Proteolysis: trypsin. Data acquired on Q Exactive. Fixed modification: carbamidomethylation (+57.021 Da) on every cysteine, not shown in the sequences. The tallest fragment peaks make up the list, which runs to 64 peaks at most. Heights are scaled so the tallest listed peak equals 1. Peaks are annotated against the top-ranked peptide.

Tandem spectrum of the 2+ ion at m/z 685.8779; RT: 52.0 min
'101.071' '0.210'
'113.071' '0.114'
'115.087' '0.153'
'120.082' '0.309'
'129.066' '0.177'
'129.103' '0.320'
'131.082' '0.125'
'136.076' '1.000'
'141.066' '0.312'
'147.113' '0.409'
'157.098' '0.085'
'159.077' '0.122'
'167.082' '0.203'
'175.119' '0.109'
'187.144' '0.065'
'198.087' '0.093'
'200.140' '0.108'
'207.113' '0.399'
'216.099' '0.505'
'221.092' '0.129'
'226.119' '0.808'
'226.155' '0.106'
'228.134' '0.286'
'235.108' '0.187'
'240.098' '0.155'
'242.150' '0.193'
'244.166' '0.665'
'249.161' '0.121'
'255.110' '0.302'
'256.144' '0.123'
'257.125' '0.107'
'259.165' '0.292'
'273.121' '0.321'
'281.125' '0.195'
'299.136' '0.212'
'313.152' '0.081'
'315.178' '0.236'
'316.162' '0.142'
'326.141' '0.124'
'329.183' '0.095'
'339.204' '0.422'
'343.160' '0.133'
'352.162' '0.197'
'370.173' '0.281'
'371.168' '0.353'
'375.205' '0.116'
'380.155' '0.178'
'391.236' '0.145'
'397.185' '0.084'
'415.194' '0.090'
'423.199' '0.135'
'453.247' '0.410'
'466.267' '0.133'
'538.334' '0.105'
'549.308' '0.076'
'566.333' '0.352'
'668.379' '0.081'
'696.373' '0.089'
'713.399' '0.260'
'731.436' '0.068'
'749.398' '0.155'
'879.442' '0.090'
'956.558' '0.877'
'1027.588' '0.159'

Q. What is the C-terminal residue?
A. K, that is, lysine.

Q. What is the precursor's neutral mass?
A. Neutral mass = 2 × (m/z − 1.00728) = 1369.741 Da.

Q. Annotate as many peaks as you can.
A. y1 +K = 147.11, y2 +P = 244.17, y3 +F = 391.24, y8 = 956.56, y9 +A = 1027.59, b2 +GT = 159.08, b3 +N = 273.12, b5 +AA = 415.19, y1-H2O = 129.10, y2-H2O = 226.16, b2-H2O = 141.07, b3-H2O = 255.11, b5-H2O = 397.19, a2 = 131.08, internal NAA = 257.13, internal PQI = 339.20, internal NLF = 375.21, internal PQIN = 453.25, internal PQINL = 566.33, internal PQINLF = 713.40, imm(Q) = 101.07, imm(F) = 120.08

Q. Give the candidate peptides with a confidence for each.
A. {"GTNAAPQINLFPK": "very high"}

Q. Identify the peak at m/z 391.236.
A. m/z 391.236, ion y3, the last 3 residues (FPK), charge 1+.

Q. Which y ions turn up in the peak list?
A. y1, y2, y3, y8 and y9.

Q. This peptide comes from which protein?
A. Anti-sigma factor antagonist (HMPREF9195_00837, A0AA87TFB8, Treponema medium), residues 134 to 146.

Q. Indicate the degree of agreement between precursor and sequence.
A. Since the calculated m/z is 685.8750, the error works out to +4.3 ppm.